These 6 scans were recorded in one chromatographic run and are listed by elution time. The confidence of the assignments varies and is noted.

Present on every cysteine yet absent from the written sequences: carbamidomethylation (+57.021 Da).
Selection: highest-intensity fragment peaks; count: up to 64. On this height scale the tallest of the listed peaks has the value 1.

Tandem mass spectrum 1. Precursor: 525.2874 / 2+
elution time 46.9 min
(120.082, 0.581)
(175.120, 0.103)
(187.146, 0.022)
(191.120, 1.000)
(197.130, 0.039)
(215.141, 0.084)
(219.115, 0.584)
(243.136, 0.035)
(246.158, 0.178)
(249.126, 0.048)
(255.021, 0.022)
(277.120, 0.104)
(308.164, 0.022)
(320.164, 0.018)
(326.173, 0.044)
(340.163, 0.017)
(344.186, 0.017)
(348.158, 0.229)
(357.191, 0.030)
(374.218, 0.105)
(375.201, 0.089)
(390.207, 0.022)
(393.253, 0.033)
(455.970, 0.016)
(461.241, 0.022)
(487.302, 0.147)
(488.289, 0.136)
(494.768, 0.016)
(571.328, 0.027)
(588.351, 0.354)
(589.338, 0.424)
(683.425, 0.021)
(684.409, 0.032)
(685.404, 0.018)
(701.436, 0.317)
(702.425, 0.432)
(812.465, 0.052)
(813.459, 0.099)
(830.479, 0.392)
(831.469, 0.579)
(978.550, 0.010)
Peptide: AFELTLQ[+0.9840]AR (confidence 75%) / AFELTLQAR selected as M+1 (confidence 25%)
Labelled peaks for the leading candidate:
(120.082, 0.581) imm F
(175.120, 0.103) y1
(187.146, 0.022) LT-CO internal
(191.120, 1.000) a2
(197.130, 0.039) LT-H2O internal
(215.141, 0.084) LT internal
(219.115, 0.584) b2
(243.136, 0.035) EL internal
(246.158, 0.178) y2
(249.126, 0.048) FE-CO internal
(255.021, 0.022) n/a
(277.120, 0.104) FE internal
(308.164, 0.022) n/a
(320.164, 0.018) a3
(326.173, 0.044) ELT-H2O internal
(340.163, 0.017) n/a
(344.186, 0.017) ELT internal
(348.158, 0.229) b3
(357.191, 0.030) y3-H2O
(374.218, 0.105) n/a
(375.201, 0.089) y3
(390.207, 0.022) FEL internal
(393.253, 0.033) n/a
(455.970, 0.016) n/a
(461.241, 0.022) b4
(487.302, 0.147) n/a
(488.289, 0.136) y4
(494.768, 0.016) n/a
(571.328, 0.027) y5-H2O
(588.351, 0.354) n/a
(589.338, 0.424) y5
(683.425, 0.021) n/a
(684.409, 0.032) y6-H2O
(685.404, 0.018) y6-NH3
(701.436, 0.317) n/a
(702.425, 0.432) y6
(812.465, 0.052) n/a
(813.459, 0.099) y7-H2O
(830.479, 0.392) n/a
(831.469, 0.579) y7
(978.550, 0.010) y8

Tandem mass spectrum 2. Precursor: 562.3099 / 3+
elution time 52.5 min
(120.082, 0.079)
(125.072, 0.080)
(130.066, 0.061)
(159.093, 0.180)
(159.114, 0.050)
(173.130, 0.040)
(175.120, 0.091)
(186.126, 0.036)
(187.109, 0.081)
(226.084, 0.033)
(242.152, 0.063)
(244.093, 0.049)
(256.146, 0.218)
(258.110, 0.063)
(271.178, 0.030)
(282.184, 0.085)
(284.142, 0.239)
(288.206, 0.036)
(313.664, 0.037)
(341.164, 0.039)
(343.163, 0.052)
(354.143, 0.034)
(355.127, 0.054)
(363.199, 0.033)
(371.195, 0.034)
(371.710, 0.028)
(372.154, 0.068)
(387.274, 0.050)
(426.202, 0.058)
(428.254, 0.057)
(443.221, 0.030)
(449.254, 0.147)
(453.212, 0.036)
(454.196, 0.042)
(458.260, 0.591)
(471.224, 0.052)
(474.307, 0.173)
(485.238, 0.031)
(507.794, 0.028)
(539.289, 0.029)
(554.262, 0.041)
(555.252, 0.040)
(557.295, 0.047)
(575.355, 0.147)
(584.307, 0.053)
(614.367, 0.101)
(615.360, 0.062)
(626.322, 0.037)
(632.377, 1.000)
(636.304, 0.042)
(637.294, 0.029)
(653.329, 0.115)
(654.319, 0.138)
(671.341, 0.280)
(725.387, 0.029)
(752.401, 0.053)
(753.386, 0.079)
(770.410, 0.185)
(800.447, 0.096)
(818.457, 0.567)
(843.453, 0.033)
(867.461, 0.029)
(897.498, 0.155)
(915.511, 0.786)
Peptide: VSLQENVPWGTSVLR (confidence 99%)
Bond coverage: 12 of 14
Species: Homo sapiens
Labelled peaks:
(120.082, 0.079) n/a
(125.072, 0.080) n/a
(130.066, 0.061) n/a
(159.093, 0.180) imm W
(159.114, 0.050) a2
(173.130, 0.040) n/a
(175.120, 0.091) y1
(186.126, 0.036) n/a
(187.109, 0.081) b2
(226.084, 0.033) EN-H2O internal
(242.152, 0.063) LQ internal
(244.093, 0.049) EN internal
(256.146, 0.218) PW-CO internal
(258.110, 0.063) QE internal
(271.178, 0.030) y2-NH3
(282.184, 0.085) b3-H2O
(284.142, 0.239) PW internal
(288.206, 0.036) y2
(313.664, 0.037) n/a
(341.164, 0.039) PWG internal
(343.163, 0.052) ENV internal
(354.143, 0.034) QEN-H2O internal
(355.127, 0.054) n/a
(363.199, 0.033) n/a
(371.195, 0.034) LQE internal
(371.710, 0.028) n/a
(372.154, 0.068) QEN internal
(387.274, 0.050) y3
(426.202, 0.058) n/a
(428.254, 0.057) b4
(443.221, 0.030) n/a
(449.254, 0.147) y8-H2O(2+)
(453.212, 0.036) n/a
(454.196, 0.042) n/a
(458.260, 0.591) y8(2+)
(471.224, 0.052) QENV internal
(474.307, 0.173) y4
(485.238, 0.031) LQEN internal
(507.794, 0.028) y9(2+)
(539.289, 0.029) b5-H2O
(554.262, 0.041) n/a
(555.252, 0.040) n/a
(557.295, 0.047) b5
(575.355, 0.147) y5
(584.307, 0.053) n/a
(614.367, 0.101) y6-H2O
(615.360, 0.062) n/a
(626.322, 0.037) n/a
(632.377, 1.000) y6
(636.304, 0.042) n/a
(637.294, 0.029) n/a
(653.329, 0.115) b6-H2O
(654.319, 0.138) b6-NH3
(671.341, 0.280) b6
(725.387, 0.029) n/a
(752.401, 0.053) b7-H2O
(753.386, 0.079) b7-NH3
(770.410, 0.185) b7
(800.447, 0.096) y7-H2O
(818.457, 0.567) y7
(843.453, 0.033) n/a
(867.461, 0.029) b8
(897.498, 0.155) y8-H2O
(915.511, 0.786) y8

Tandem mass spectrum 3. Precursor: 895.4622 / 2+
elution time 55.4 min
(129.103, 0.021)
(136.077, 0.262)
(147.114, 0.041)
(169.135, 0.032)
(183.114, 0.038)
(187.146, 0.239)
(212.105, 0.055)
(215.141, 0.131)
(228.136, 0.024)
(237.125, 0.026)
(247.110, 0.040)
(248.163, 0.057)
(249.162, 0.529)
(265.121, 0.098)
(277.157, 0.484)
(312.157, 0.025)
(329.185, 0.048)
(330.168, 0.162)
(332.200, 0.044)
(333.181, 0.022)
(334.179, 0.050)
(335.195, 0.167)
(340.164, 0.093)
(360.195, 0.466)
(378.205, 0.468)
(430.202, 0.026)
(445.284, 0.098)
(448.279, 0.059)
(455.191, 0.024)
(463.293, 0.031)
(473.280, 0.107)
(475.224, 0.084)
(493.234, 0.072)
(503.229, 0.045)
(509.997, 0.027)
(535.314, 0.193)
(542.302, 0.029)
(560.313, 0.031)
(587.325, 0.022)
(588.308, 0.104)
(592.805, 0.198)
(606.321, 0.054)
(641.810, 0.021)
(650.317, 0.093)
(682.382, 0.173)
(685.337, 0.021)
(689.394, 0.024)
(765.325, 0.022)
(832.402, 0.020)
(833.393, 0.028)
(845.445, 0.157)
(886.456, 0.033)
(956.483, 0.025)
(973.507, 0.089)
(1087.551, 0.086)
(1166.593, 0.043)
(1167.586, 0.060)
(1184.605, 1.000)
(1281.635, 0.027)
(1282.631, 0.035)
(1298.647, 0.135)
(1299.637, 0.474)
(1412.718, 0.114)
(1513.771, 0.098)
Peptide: LYTIN[+0.9840]PNQYFSLSTK (confidence 99%)
Bond coverage: 13 of 14
Species: Homo sapiens
Labelled peaks:
(129.103, 0.021) y1-H2O
(136.077, 0.262) imm Y
(147.114, 0.041) y1
(169.135, 0.032) n/a
(183.114, 0.038) n/a
(187.146, 0.239) TI-CO internal
(212.105, 0.055) PN internal
(215.141, 0.131) TI internal
(228.136, 0.024) n/a
(237.125, 0.026) YT-CO internal
(247.110, 0.040) YT-H2O internal
(248.163, 0.057) y2
(249.162, 0.529) a2
(265.121, 0.098) YT internal
(277.157, 0.484) b2
(312.157, 0.025) TIN[+0.9840]-H2O internal
(329.185, 0.048) n/a
(330.168, 0.162) TIN[+0.9840] internal
(332.200, 0.044) n/a
(333.181, 0.022) n/a
(334.179, 0.050) n/a
(335.195, 0.167) y3
(340.164, 0.093) PNQ internal
(360.195, 0.466) b3-H2O
(378.205, 0.468) b3
(430.202, 0.026) n/a
(445.284, 0.098) n/a
(448.279, 0.059) y4
(455.191, 0.024) N[+0.9840]PNQ internal
(463.293, 0.031) n/a
(473.280, 0.107) b4-H2O
(475.224, 0.084) n/a
(493.234, 0.072) YTIN[+0.9840] internal
(503.229, 0.045) PNQY internal
(509.997, 0.027) n/a
(535.314, 0.193) y5
(542.302, 0.029) n/a
(560.313, 0.031) n/a
(587.325, 0.022) n/a
(588.308, 0.104) b5-H2O
(592.805, 0.198) y10(2+)
(606.321, 0.054) b5
(641.810, 0.021) y11-NH3(2+)
(650.317, 0.093) y11(2+)
(682.382, 0.173) y6
(685.337, 0.021) n/a
(689.394, 0.024) n/a
(765.325, 0.022) n/a
(832.402, 0.020) n/a
(833.393, 0.028) n/a
(845.445, 0.157) y7
(886.456, 0.033) precursor-H2O(2+)
(956.483, 0.025) y8-NH3
(973.507, 0.089) y8
(1087.551, 0.086) y9
(1166.593, 0.043) y10-H2O
(1167.586, 0.060) y10-NH3
(1184.605, 1.000) y10
(1281.635, 0.027) n/a
(1282.631, 0.035) n/a
(1298.647, 0.135) n/a
(1299.637, 0.474) y11
(1412.718, 0.114) y12
(1513.771, 0.098) y13

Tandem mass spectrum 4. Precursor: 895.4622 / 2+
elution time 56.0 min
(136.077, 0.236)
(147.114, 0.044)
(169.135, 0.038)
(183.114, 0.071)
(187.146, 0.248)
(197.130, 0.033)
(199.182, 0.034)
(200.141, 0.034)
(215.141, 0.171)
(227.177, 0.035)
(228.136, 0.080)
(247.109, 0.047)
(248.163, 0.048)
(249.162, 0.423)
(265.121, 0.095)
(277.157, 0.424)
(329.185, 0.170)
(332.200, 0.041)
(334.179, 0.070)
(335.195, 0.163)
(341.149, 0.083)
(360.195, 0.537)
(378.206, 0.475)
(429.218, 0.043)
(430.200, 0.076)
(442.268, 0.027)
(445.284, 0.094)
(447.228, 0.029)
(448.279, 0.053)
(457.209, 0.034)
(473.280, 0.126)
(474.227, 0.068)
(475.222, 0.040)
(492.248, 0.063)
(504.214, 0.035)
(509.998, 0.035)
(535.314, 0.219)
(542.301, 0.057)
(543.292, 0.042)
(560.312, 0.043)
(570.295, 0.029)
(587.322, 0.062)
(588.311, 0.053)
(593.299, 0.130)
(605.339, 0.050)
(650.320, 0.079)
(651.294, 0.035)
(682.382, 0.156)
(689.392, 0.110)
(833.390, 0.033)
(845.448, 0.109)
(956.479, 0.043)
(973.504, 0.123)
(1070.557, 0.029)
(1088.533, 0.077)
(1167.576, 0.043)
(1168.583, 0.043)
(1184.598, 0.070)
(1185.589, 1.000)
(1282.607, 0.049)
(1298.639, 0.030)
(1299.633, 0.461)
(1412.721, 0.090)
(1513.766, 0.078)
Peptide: LYTINPN[+0.9840]QYFSLSTK (confidence 99%)
Bond coverage: 13 of 14
Species: Homo sapiens
Labelled peaks:
(136.077, 0.236) imm Y
(147.114, 0.044) y1
(169.135, 0.038) n/a
(183.114, 0.071) n/a
(187.146, 0.248) TI-CO internal
(197.130, 0.033) TI-H2O internal
(199.182, 0.034) n/a
(200.141, 0.034) IN-CO internal
(215.141, 0.171) TI internal
(227.177, 0.035) n/a
(228.136, 0.080) IN internal
(247.109, 0.047) YT-H2O internal
(248.163, 0.048) y2
(249.162, 0.423) a2
(265.121, 0.095) YT internal
(277.157, 0.424) b2
(329.185, 0.170) TIN internal
(332.200, 0.041) n/a
(334.179, 0.070) n/a
(335.195, 0.163) y3
(341.149, 0.083) PN[+0.9840]Q internal
(360.195, 0.537) b3-H2O
(378.206, 0.475) b3
(429.218, 0.043) n/a
(430.200, 0.076) n/a
(442.268, 0.027) n/a
(445.284, 0.094) n/a
(447.228, 0.029) n/a
(448.279, 0.053) y4
(457.209, 0.034) n/a
(473.280, 0.126) b4-H2O
(474.227, 0.068) n/a
(475.222, 0.040) n/a
(492.248, 0.063) YTIN internal
(504.214, 0.035) PN[+0.9840]QY internal
(509.998, 0.035) n/a
(535.314, 0.219) y5
(542.301, 0.057) n/a
(543.292, 0.042) n/a
(560.312, 0.043) n/a
(570.295, 0.029) n/a
(587.322, 0.062) b5-H2O
(588.311, 0.053) b5-NH3
(593.299, 0.130) y10(2+)
(605.339, 0.050) b5
(650.320, 0.079) y11(2+)
(651.294, 0.035) n/a
(682.382, 0.156) y6
(689.392, 0.110) n/a
(833.390, 0.033) n/a
(845.448, 0.109) y7
(956.479, 0.043) y8-NH3
(973.504, 0.123) y8
(1070.557, 0.029) n/a
(1088.533, 0.077) y9
(1167.576, 0.043) y10-H2O
(1168.583, 0.043) y10-H2O isotope
(1184.598, 0.070) n/a
(1185.589, 1.000) y10
(1282.607, 0.049) y11-NH3
(1298.639, 0.030) n/a
(1299.633, 0.461) y11
(1412.721, 0.090) y12
(1513.766, 0.078) y13

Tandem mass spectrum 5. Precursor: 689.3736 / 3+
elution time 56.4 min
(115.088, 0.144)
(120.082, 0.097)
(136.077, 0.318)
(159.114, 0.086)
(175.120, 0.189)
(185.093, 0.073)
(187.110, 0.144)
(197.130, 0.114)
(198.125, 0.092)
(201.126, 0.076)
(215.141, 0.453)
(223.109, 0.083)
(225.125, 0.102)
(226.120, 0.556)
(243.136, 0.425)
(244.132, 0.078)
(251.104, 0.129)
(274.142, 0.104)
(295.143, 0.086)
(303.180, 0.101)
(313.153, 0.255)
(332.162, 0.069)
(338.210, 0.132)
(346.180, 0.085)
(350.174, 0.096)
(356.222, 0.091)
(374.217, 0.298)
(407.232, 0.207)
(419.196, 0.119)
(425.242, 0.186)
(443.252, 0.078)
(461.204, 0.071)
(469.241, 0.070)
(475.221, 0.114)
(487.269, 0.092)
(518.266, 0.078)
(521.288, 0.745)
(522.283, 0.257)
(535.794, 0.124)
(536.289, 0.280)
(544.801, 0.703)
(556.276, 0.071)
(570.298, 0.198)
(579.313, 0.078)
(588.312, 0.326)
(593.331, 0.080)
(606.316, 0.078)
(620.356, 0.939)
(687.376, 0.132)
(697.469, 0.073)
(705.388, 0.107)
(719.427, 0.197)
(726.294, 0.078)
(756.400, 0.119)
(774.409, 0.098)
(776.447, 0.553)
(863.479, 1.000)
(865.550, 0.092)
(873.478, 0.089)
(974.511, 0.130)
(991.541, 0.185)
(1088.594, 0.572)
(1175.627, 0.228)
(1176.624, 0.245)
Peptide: ELLSYVSVSPQSGVVFAQR (confidence 99%)
Bond coverage: 16 of 18
Species: Homo sapiens
Labelled peaks:
(115.088, 0.144) n/a
(120.082, 0.097) imm F
(136.077, 0.318) imm Y
(159.114, 0.086) VS-CO internal
(175.120, 0.189) y1
(185.093, 0.073) SP internal
(187.110, 0.144) VS internal
(197.130, 0.114) n/a
(198.125, 0.092) PQ-CO internal
(201.126, 0.076) LS internal
(215.141, 0.453) a2
(223.109, 0.083) SY-CO internal
(225.125, 0.102) b2-H2O
(226.120, 0.556) PQ internal
(243.136, 0.425) b2
(244.132, 0.078) SGV internal
(251.104, 0.129) SY internal
(274.142, 0.104) SVS internal
(295.143, 0.086) SPQ-H2O internal
(303.180, 0.101) y2
(313.153, 0.255) SPQ internal
(332.162, 0.069) SYV-H2O internal
(338.210, 0.132) b3-H2O
(346.180, 0.085) n/a
(350.174, 0.096) SYV internal
(356.222, 0.091) b3
(374.217, 0.298) y3
(407.232, 0.207) n/a
(419.196, 0.119) n/a
(425.242, 0.186) b4-H2O
(443.252, 0.078) b4
(461.204, 0.071) n/a
(469.241, 0.070) PQSGV internal
(475.221, 0.114) n/a
(487.269, 0.092) y9-H2O(2+)
(518.266, 0.078) n/a
(521.288, 0.745) y4
(522.283, 0.257) n/a
(535.794, 0.124) y10-H2O(2+)
(536.289, 0.280) y10-NH3(2+)
(544.801, 0.703) y10(2+)
(556.276, 0.071) n/a
(570.298, 0.198) n/a
(579.313, 0.078) y11-H2O(2+)
(588.312, 0.326) y11(2+)
(593.331, 0.080) n/a
(606.316, 0.078) b5
(620.356, 0.939) y5
(687.376, 0.132) b6-H2O
(697.469, 0.073) n/a
(705.388, 0.107) b6
(719.427, 0.197) y6
(726.294, 0.078) n/a
(756.400, 0.119) n/a
(774.409, 0.098) b7-H2O
(776.447, 0.553) y7
(863.479, 1.000) y8
(865.550, 0.092) n/a
(873.478, 0.089) b8-H2O
(974.511, 0.130) y9-NH3
(991.541, 0.185) y9
(1088.594, 0.572) y10
(1175.627, 0.228) y11
(1176.624, 0.245) y11 isotope

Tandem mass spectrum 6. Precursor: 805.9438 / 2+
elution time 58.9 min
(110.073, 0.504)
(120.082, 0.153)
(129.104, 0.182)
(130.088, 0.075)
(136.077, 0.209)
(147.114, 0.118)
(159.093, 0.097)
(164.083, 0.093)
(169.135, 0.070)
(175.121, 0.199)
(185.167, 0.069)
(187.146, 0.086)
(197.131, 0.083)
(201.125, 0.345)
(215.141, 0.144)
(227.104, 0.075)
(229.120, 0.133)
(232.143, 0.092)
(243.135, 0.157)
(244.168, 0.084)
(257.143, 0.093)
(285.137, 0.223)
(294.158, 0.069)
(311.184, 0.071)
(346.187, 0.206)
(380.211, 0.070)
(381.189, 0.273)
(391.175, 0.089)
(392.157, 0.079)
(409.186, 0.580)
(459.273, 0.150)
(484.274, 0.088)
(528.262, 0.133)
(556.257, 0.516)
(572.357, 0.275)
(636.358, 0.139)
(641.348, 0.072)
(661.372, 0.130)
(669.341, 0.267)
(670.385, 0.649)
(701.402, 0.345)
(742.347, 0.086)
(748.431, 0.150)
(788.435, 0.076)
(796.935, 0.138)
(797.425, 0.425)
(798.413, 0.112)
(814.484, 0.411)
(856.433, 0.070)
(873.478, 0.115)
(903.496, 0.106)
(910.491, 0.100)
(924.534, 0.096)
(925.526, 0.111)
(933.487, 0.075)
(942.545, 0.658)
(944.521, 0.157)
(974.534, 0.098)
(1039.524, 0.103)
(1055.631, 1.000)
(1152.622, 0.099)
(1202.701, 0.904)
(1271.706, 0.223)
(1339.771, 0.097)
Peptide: N[+0.9840]GVHFLQLELINGR (confidence 99%)
Bond coverage: 12 of 13
Species: Homo sapiens
Labelled peaks:
(110.073, 0.504) imm H
(120.082, 0.153) imm F
(129.104, 0.182) n/a
(130.088, 0.075) n/a
(136.077, 0.209) n/a
(147.114, 0.118) n/a
(159.093, 0.097) n/a
(164.083, 0.093) n/a
(169.135, 0.070) n/a
(175.121, 0.199) y1
(185.167, 0.069) n/a
(187.146, 0.086) n/a
(197.131, 0.083) n/a
(201.125, 0.345) n/a
(215.141, 0.144) LE-CO internal
(227.104, 0.075) n/a
(229.120, 0.133) n/a
(232.143, 0.092) y2
(243.135, 0.157) LE internal
(244.168, 0.084) n/a
(257.143, 0.093) HF-CO internal
(285.137, 0.223) HF internal
(294.158, 0.069) GVH internal
(311.184, 0.071) n/a
(346.187, 0.206) y3
(380.211, 0.070) n/a
(381.189, 0.273) a4
(391.175, 0.089) b4-H2O
(392.157, 0.079) b4-NH3
(409.186, 0.580) b4
(459.273, 0.150) y4
(484.274, 0.088) n/a
(528.262, 0.133) a5
(556.257, 0.516) b5
(572.357, 0.275) y5
(636.358, 0.139) n/a
(641.348, 0.072) a6
(661.372, 0.130) n/a
(669.341, 0.267) b6
(670.385, 0.649) y11(2+)
(701.402, 0.345) y6
(742.347, 0.086) n/a
(748.431, 0.150) y13(2+)
(788.435, 0.076) n/a
(796.935, 0.138) precursor-H2O(2+)
(797.425, 0.425) precursor-NH3(2+)
(798.413, 0.112) n/a
(814.484, 0.411) y7
(856.433, 0.070) n/a
(873.478, 0.115) n/a
(903.496, 0.106) n/a
(910.491, 0.100) b8
(924.534, 0.096) y8-H2O
(925.526, 0.111) y8-NH3
(933.487, 0.075) n/a
(942.545, 0.658) y8
(944.521, 0.157) n/a
(974.534, 0.098) n/a
(1039.524, 0.103) b9
(1055.631, 1.000) y9
(1152.622, 0.099) b10
(1202.701, 0.904) y10
(1271.706, 0.223) n/a
(1339.771, 0.097) y11

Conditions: The sample under study is from Homo sapiens. For digestion, trypsin was used. Peptide fragmentation: HCD.